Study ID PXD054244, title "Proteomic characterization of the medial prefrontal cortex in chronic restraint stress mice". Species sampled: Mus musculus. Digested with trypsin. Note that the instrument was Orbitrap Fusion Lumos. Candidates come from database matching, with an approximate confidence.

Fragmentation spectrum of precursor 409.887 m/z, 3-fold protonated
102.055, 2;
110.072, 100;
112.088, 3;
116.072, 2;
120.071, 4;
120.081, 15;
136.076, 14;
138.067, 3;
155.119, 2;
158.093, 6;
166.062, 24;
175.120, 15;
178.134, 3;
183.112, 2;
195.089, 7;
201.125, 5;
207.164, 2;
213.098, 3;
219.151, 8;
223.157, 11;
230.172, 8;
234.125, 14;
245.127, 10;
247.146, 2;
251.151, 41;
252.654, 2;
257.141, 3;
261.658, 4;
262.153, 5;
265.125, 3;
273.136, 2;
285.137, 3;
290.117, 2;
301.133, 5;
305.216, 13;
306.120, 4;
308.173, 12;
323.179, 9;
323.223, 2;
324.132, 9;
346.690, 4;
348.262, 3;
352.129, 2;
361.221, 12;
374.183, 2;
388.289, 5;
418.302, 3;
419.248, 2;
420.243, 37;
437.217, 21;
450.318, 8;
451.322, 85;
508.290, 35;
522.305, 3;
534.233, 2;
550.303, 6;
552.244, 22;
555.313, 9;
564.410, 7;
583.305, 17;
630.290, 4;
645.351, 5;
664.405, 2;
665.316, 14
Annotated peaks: 110.07 imm. H, 112.09 imm. R-NH3, 120.08 imm. F, 136.08 imm. Y, 158.09 y1-NH3, 175.12 y1, 219.15 internal-FV-CO, 245.13 y2-NH3, 247.15 internal-FV, 257.14 internal-HF-CO, 262.15 y2, 273.14 internal-YH-CO, 285.14 internal-HF, 301.13 internal-YH, 305.22 intact tag, 323.18 y5 2+, 361.22 y3, 420.24 b1, 508.29 y4, 555.31 a2, 583.31 b2, 645.35 y5
Interpretation: [TMTpro]-DYHFVSR
Est. probability: 99%
Other candidates: none
Modifications: a TMTpro tag on the N-terminus
Elemental formula: C50[13C]7H83N13[15N]2O15
Matched intensity: 47%
Bonds covered: 6 of 6
Protein's organism: Mus musculus
Precursor neutral mass: 1226.639 Da
Order not shown by the fragments: none